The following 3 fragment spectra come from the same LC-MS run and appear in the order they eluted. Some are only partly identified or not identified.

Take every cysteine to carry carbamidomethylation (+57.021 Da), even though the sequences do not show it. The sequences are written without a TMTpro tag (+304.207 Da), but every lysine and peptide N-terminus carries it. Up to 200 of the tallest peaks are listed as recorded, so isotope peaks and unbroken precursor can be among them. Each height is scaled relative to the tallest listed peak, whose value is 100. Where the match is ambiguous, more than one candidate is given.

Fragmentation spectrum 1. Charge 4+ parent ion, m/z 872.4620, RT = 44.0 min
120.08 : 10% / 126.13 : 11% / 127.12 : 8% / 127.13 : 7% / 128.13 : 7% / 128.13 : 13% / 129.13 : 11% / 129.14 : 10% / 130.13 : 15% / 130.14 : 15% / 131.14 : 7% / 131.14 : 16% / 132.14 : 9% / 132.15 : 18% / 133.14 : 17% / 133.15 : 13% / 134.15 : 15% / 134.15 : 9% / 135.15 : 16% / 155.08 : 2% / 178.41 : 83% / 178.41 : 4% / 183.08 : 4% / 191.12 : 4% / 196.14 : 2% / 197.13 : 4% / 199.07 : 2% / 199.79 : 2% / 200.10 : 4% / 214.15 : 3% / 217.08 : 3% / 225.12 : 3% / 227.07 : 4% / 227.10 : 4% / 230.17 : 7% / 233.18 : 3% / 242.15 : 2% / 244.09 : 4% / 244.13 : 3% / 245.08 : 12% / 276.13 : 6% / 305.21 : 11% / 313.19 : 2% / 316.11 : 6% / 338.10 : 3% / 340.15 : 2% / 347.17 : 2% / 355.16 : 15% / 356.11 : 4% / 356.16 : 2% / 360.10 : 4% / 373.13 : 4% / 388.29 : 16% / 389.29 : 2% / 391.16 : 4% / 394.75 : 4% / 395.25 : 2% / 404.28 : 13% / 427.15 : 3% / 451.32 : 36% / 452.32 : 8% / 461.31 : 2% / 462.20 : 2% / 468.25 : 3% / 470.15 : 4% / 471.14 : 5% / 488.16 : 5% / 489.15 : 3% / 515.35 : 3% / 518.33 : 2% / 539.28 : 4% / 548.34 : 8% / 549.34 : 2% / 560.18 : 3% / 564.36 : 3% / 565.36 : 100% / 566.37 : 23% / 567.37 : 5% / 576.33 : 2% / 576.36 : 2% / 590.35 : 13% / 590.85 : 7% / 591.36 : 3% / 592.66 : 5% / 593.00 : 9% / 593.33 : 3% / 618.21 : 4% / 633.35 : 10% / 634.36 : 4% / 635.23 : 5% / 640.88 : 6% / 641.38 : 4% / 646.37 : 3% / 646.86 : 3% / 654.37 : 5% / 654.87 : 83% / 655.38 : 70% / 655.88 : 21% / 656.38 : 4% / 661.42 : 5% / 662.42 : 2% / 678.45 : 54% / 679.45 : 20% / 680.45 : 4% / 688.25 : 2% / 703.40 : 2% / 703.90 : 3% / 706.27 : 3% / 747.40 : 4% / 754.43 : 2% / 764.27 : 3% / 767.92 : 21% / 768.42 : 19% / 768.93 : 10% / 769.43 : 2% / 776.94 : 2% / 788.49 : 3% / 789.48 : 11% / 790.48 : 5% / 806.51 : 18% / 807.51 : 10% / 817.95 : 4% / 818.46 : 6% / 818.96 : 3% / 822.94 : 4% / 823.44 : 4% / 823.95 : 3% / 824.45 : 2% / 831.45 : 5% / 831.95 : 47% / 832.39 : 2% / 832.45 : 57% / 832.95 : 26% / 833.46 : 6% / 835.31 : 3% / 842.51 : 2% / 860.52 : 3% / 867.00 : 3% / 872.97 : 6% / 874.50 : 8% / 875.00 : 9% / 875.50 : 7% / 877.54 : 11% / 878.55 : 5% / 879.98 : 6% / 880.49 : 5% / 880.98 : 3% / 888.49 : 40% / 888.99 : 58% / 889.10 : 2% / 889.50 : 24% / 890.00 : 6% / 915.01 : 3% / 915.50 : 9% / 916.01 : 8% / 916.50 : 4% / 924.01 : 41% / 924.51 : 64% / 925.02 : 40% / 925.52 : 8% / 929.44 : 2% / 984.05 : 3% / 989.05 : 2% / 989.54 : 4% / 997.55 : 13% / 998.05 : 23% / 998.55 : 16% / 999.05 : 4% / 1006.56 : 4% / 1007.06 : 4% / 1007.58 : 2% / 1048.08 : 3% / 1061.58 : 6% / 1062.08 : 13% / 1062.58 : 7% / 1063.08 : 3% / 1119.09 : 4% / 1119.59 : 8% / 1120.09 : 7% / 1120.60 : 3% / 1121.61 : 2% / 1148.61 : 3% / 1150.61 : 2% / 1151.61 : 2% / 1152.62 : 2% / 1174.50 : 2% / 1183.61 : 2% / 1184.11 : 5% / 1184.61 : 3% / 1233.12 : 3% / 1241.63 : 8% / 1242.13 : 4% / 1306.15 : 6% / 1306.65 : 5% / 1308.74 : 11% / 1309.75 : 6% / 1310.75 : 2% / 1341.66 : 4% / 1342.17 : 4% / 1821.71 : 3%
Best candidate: VNDNKEPEQIAFQDEDEAQLNK - very strong
Matched intensity: 81%
Protein match: Chromatin assembly factor 1 subunit B (CHAF1B, Q13112)
Ion assignments:
mz,ion
120.08,immonium F
126.13,reporter
127.12,reporter
127.13,reporter
128.13,reporter
128.13,reporter
129.13,reporter
129.14,reporter
130.13,reporter
130.14,reporter
131.14,reporter
131.14,reporter
132.14,reporter
132.15,reporter
133.14,reporter
133.15,reporter
134.15,reporter
134.15,reporter
135.15,reporter
200.10,int AQ
214.15,int QI-CO
217.08,int DE-CO
227.07,int DE-H2O
227.10,int EP
242.15,int QI
244.09,int QD
245.08,int DE
276.13,int FQ
305.21,cleaved tag
313.19,int QIA
316.11,int DEA
347.17,int AFQ
355.16,int PEQ
356.16,int PEQ isotope
360.10,int DED
373.13,int QDE
391.16,int FQD
404.28,b1
451.32,y1
452.32,y1 isotope
462.20,int AFQD
468.25,int PEQI
488.16,int QDED
489.15,int DEDE
518.33,b2
539.28,int PEQIA
548.34,y2-NH3
549.34,y2-NH3 isotope
565.36,y2
566.37,y2 isotope
567.37,y2 2nd isotope
590.35,b5++
590.85,b5++ isotope
591.36,b5++ 2nd isotope
633.35,b3
634.36,b3 isotope
646.37,b6-NH3++
646.86,b6-NH3++ isotope
654.87,b6++
655.38,b6++ isotope
655.88,b6++ 2nd isotope
656.38,b6++ 3rd isotope
661.42,y3-NH3
662.42,y3-NH3 isotope
678.45,y3
679.45,y3 isotope
680.45,y3 2nd isotope
703.40,b7++
703.90,b7++ isotope
747.40,b4
767.92,b8++
768.42,b8++ isotope
768.93,b8++ 2nd isotope
769.43,b8++ 3rd isotope
788.49,y4-H2O
789.48,y4-NH3
790.48,y4-NH3 isotope
806.51,y4
807.51,y4 isotope
822.94,b9-H2O++
823.44,b9-H2O++ isotope
823.95,b9-H2O++ 2nd isotope
824.45,b9-H2O++ 3rd isotope
831.95,b9++
832.45,b9++ isotope
832.95,b9++ 2nd isotope
833.46,b9++ 3rd isotope
860.52,y5-NH3
877.54,y5
878.55,y5 isotope
879.98,b10-NH3++
880.49,b10-NH3++ isotope
880.98,b10-NH3++ 2nd isotope
888.49,b10++
888.99,b10++ isotope
889.50,b10++ 2nd isotope
890.00,b10++ 3rd isotope
915.01,b11-H2O++
915.50,b11-NH3++
916.01,b11-NH3++ isotope
916.50,b11-NH3++ 2nd isotope
924.01,b11++
924.51,b11++ isotope
925.02,b11++ 2nd isotope
925.52,b11++ 3rd isotope
997.55,b12++
998.05,b12++ isotope
998.55,b12++ 2nd isotope
999.05,b12++ 3rd isotope
1061.58,b13++
1062.08,b13++ isotope
1062.58,b13++ 2nd isotope
1063.08,b13++ 3rd isotope
1119.09,b14++
1119.59,b14++ isotope
1120.09,b14++ 2nd isotope
1120.60,b14++ 3rd isotope
1183.61,b15++
1184.11,b15++ isotope
1184.61,b15++ 2nd isotope
1308.74,b6
1309.75,b6 isotope
1310.75,b6 2nd isotope

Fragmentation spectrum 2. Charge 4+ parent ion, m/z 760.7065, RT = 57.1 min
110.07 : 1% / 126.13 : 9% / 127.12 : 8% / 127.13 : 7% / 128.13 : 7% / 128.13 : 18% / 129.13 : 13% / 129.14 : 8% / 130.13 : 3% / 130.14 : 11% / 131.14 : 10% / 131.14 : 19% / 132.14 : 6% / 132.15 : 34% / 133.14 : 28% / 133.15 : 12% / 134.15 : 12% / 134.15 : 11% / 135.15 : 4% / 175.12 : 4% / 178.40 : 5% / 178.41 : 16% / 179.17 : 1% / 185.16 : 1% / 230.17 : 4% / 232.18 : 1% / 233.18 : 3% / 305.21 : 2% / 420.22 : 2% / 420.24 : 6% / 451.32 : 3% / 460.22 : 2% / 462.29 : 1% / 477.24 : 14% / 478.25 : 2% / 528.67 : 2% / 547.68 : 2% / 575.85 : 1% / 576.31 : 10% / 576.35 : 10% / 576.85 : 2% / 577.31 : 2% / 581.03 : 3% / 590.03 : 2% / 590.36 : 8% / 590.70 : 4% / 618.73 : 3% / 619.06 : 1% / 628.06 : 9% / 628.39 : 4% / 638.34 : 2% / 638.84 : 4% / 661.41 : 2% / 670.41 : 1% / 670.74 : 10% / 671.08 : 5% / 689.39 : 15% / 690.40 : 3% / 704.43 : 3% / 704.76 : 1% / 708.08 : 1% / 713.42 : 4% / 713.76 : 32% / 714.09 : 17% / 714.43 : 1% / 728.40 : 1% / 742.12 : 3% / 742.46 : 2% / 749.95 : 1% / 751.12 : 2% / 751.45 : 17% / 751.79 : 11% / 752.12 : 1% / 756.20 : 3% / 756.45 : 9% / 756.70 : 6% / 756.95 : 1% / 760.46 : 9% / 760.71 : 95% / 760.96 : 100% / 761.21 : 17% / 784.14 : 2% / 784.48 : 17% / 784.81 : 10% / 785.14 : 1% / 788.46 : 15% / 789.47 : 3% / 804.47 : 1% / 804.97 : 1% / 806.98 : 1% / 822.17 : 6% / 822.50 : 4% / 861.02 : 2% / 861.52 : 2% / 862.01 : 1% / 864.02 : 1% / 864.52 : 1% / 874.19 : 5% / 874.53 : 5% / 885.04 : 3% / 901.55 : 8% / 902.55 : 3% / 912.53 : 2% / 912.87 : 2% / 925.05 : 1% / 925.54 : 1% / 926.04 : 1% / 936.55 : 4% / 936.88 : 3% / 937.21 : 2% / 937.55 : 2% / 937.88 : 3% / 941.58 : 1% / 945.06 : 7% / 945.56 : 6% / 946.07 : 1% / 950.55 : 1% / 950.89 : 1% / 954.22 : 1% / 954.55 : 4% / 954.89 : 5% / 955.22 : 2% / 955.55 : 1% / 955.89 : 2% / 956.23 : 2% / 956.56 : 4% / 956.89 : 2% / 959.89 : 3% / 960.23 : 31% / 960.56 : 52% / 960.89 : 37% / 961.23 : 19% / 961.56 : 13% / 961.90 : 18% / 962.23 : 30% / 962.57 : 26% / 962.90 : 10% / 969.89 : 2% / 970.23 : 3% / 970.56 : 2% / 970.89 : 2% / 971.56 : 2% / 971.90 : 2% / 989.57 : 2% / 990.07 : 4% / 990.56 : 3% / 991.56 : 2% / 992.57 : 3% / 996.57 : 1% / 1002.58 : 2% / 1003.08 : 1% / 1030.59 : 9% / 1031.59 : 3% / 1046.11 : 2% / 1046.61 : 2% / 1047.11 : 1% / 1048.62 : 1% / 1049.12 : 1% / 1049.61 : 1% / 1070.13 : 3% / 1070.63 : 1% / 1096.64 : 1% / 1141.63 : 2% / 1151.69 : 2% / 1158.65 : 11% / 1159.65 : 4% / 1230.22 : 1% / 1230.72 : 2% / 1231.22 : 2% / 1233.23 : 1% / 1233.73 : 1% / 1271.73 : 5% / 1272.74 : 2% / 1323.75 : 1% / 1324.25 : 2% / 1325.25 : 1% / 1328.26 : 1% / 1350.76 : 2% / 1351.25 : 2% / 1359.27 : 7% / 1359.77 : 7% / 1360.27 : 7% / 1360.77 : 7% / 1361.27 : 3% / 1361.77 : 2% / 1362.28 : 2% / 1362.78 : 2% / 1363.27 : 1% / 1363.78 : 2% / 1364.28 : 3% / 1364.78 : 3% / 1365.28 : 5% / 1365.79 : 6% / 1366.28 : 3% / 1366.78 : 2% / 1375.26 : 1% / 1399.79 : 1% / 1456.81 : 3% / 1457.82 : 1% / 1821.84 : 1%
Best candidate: DAKLDKGQIQEIVLVGGSTR - very strong
Matched intensity: 62%
Protein match: Heat shock-related 70 kDa protein 2 (HSPA2, P54652)
Ion assignments:
mz,ion
126.13,reporter
127.12,reporter
127.13,reporter
128.13,reporter
128.13,reporter
129.13,reporter
129.14,reporter
130.13,reporter
130.14,reporter
131.14,reporter
131.14,reporter
132.14,reporter
132.15,reporter
133.14,reporter
133.15,reporter
134.15,reporter
134.15,reporter
135.15,reporter
175.12,y1
305.21,cleaved tag
420.22,y4
420.24,b1
460.22,y5-NH3
462.29,b3++
477.24,y5
478.25,y5 isotope
528.67,b6+++
547.68,b7+++
576.31,y6
576.35,b5++
576.85,b5++ isotope
577.31,y6 isotope
590.36,b8+++
590.70,b8+++ isotope
628.06,b9+++
628.39,b9+++ isotope
670.74,b10+++
671.08,b10+++ isotope
689.39,y7
690.40,y7 isotope
713.76,b11+++
714.09,b11+++ isotope
714.43,b11+++ 2nd isotope
751.45,b12+++
751.79,b12+++ isotope
752.12,b12+++ 2nd isotope
756.20,parent-H2O++++
756.45,parent-NH3++++
756.70,parent-NH3++++ isotope
756.95,parent-NH3++++ 2nd isotope
760.71,parent++++
760.96,parent++++ isotope
761.21,parent++++ 2nd isotope
784.48,b13+++
784.81,b13+++ isotope
785.14,b13+++ 2nd isotope
788.46,y8
789.47,y8 isotope
822.17,b14+++
822.50,b14+++ isotope
874.19,b16+++
874.53,b16+++ isotope
885.04,b8++
901.55,y9
902.55,y9 isotope
936.55,y15-NH3++
941.58,b9++
945.06,y15++
945.56,y15++ isotope
946.07,y15++ 2nd isotope
1002.58,y16++
1003.08,y16++ isotope
1030.59,y10
1031.59,y10 isotope
1070.13,b11++
1070.63,b11++ isotope
1141.63,y11-NH3
1151.69,b5
1158.65,y11
1159.65,y11 isotope
1271.73,y12
1272.74,y12 isotope
1399.79,y13
1456.81,y14
1457.82,y14 isotope

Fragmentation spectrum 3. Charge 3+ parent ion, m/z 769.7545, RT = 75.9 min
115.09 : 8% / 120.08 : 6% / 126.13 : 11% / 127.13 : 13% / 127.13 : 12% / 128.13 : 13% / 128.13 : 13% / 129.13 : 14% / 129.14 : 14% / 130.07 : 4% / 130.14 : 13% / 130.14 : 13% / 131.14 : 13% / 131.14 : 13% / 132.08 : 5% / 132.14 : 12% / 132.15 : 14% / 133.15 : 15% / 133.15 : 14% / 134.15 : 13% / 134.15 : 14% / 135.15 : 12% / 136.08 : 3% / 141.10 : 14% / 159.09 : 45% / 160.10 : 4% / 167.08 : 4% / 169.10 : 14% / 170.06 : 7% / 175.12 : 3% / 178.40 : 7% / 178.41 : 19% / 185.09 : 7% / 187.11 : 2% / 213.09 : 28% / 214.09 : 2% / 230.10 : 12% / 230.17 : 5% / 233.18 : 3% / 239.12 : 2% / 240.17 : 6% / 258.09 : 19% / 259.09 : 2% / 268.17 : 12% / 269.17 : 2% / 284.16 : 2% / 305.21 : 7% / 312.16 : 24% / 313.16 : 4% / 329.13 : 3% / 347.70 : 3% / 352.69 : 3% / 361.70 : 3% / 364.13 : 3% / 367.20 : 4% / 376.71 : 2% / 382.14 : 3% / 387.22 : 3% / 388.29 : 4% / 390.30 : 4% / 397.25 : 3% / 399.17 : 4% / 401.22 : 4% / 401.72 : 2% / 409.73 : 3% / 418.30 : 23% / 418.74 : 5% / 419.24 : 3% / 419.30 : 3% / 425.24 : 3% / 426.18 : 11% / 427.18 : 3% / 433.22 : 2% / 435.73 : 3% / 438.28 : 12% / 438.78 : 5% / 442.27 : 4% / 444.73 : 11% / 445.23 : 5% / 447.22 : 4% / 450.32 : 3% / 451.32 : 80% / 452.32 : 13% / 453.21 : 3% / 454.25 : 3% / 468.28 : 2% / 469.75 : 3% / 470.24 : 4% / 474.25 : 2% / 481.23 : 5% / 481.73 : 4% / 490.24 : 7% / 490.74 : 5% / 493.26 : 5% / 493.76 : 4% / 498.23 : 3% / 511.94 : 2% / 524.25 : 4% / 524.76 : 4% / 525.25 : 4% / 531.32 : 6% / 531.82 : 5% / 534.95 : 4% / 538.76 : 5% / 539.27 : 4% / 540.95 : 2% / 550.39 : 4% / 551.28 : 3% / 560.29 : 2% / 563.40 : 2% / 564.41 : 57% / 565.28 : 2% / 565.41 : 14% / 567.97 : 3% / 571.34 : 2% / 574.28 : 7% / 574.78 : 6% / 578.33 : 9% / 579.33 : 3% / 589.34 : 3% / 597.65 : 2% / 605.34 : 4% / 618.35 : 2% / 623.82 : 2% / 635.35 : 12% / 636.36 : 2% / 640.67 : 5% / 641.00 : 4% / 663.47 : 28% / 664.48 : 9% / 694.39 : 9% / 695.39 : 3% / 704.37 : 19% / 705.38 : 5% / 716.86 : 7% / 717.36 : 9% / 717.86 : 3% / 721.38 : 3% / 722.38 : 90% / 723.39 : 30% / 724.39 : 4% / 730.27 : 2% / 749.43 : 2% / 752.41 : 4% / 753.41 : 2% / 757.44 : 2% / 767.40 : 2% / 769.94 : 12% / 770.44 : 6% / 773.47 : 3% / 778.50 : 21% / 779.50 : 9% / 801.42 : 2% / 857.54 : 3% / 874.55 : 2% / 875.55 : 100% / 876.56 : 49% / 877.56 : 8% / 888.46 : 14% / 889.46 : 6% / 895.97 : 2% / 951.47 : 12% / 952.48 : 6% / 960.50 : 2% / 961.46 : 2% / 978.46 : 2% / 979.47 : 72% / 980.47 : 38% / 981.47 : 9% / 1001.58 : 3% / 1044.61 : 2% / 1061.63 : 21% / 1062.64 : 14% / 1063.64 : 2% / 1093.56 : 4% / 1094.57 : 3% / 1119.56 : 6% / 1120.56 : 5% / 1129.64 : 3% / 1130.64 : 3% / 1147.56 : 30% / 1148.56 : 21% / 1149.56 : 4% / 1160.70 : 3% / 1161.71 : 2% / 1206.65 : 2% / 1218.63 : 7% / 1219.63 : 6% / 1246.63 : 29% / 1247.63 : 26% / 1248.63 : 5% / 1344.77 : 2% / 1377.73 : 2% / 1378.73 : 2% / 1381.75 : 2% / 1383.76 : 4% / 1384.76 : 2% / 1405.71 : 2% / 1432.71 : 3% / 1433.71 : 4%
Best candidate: LCGSPCPAVWPDVIK - weak; alternatively ICGSPCPAVWPDVIK - weak
Ion assignments, taking the likeliest candidate:
mz,ion
126.13,reporter
127.13,reporter
127.13,reporter
128.13,reporter
128.13,reporter
129.13,reporter
129.14,reporter
130.14,reporter
130.14,reporter
131.14,reporter
131.14,reporter
132.14,reporter
132.15,reporter
133.15,reporter
133.15,reporter
134.15,reporter
134.15,reporter
135.15,reporter
141.10,int PA-CO
159.09,immonium W
160.10,immonium W isotope
167.08,int SP-H2O
169.10,int PA
185.09,int SP
213.09,int PD
214.09,int PD isotope
230.10,int PC-CO
258.09,int PC
259.09,int PC isotope
268.17,int PAV
269.17,int PAV isotope
305.21,cleaved tag
312.16,int PDV
313.16,int PDV isotope
329.13,int CPA
390.30,a1
399.17,int WPD
418.30,b1
419.30,b1 isotope
425.24,int PDVI
426.18,int PCPA
427.18,int PCPA isotope
438.28,y5++
438.78,y5++ isotope
451.32,y1
452.32,y1 isotope
454.25,int PAVW
498.23,int VWPD
525.25,int PCPAV
531.32,y6++
531.82,y6++ isotope
564.41,y2
565.41,y2 isotope
578.33,b2
579.33,b2 isotope
635.35,b3
636.36,b3 isotope
663.47,y3
664.48,y3 isotope
694.39,a4
695.39,a4 isotope
704.37,b4-H2O
705.38,b4-H2O isotope
722.38,b4
723.39,b4 isotope
724.39,b4 2nd isotope
778.50,y4
779.50,y4 isotope
801.42,b5-H2O
857.54,y5-H2O
875.55,y5
876.56,y5 isotope
877.56,y5 2nd isotope
951.47,a6
952.48,a6 isotope
961.46,b6-H2O
979.47,b6
980.47,b6 isotope
981.47,b6 2nd isotope
1044.61,y6-NH3
1061.63,y6
1062.64,y6 isotope
1063.64,y6 2nd isotope
1119.56,a8
1120.56,a8 isotope
1147.56,b8
1148.56,b8 isotope
1149.56,b8 2nd isotope
1160.70,y7
1161.71,y7 isotope
1218.63,a9
1219.63,a9 isotope
1246.63,b9
1247.63,b9 isotope
1248.63,b9 2nd isotope
1432.71,b10
1433.71,b10 isotope

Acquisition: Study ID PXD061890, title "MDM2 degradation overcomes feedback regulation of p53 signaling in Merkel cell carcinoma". Species: Homo sapiens. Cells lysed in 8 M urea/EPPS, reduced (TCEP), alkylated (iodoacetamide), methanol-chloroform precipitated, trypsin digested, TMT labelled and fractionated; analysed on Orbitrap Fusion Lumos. Peptides were produced with trypsin as the protease. Fragmentation was carried out by HCD, with Orbitrap Fusion Lumos as the instrument.